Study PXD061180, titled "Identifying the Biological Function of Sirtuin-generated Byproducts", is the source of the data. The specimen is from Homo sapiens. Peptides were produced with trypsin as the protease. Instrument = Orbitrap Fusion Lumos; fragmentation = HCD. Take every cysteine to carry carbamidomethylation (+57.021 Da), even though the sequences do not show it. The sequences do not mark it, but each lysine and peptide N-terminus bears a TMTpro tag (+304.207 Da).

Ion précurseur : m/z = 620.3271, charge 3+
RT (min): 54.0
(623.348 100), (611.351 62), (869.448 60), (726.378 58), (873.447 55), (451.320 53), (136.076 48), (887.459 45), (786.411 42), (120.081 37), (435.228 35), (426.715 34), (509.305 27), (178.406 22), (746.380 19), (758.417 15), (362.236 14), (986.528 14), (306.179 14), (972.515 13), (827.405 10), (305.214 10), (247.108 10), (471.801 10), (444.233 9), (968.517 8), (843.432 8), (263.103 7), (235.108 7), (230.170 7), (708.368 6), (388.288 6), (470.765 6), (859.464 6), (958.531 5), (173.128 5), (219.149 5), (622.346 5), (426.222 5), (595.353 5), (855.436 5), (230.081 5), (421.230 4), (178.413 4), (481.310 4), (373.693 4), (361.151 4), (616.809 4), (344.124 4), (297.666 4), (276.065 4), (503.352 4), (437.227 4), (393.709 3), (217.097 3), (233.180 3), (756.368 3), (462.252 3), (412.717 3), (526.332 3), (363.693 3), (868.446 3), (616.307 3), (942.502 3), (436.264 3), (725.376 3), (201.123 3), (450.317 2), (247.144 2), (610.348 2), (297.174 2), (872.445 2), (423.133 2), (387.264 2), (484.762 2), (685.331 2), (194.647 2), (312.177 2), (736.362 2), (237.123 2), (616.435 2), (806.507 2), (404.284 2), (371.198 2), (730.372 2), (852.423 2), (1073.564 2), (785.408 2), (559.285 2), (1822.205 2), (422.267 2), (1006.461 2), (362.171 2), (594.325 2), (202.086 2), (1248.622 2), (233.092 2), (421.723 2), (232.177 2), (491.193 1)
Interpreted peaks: 451.320 -> y1 +K, 611.351 -> y2 +C, 306.179 -> y2^2, 726.378 -> y3 +D, 363.693 -> y3^2, 873.447 -> y4 +F, 437.227 -> y4^2, 972.515 -> y5 +V, 1073.564 -> y6 +T, 362.236 -> b1 +G, 509.305 -> b2 +F, 623.348 -> b3 +N, 786.411 -> b4 +Y, 887.459 -> b5 +T, 986.528 -> b6 +V, 1248.622 -> b8 +FD, 594.325 -> y2-NH3, 297.666 -> y2-NH3^2, 708.368 -> y3-H2O, 855.436 -> y4-H2O, 869.448 -> b5-H2O, 968.517 -> b6-H2O, 481.310 -> a2, 595.353 -> a3, 758.417 -> a4, 859.464 -> a5, 958.531 -> a6, 173.128 -> internal TV-CO, 201.123 -> internal TV, 219.149 -> internal VF-CO, 235.108 -> internal FD-CO, 247.144 -> internal VF, 263.103 -> internal FD, 276.065 -> internal DC, 362.171 -> internal VFD, 423.133 -> internal FDC, 120.081 -> imm. F, 136.076 -> imm. Y, 305.214 -> intact tag
Leading candidate: GFNYTVFDCK
Confidence in the match: 99%
Modified residues: only the fixed ones; Molecular formula: C73[13C]14H129N15[15N]4O23S; Precursor error: +0.8 ppm; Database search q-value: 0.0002; Protein match: Dynein axonemal assembly factor 10 (DNAAF10, Q96MX6); Taxon: Homo sapiens